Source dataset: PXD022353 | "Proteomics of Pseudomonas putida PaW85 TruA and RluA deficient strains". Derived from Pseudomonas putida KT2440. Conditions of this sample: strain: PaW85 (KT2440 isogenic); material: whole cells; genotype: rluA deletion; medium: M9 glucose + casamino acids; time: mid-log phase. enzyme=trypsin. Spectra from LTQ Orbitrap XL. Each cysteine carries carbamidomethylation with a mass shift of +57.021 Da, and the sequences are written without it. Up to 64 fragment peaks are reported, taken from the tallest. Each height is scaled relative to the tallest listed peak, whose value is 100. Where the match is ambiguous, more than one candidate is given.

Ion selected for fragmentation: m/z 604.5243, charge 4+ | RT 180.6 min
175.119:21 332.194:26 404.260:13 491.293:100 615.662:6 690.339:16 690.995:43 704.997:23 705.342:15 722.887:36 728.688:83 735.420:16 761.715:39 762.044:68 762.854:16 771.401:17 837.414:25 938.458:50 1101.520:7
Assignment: DGMWVDHAGMTLYTFDKDAGGK (confidence 60%) / another sequence or form (confidence 40%)
Observed mass: 2414.068 Da
Peak identities:
y4: 332.194
y7 +DKD: 690.339
y8 +F: 837.414
y9 +T: 938.458
y10 +Y: 1101.520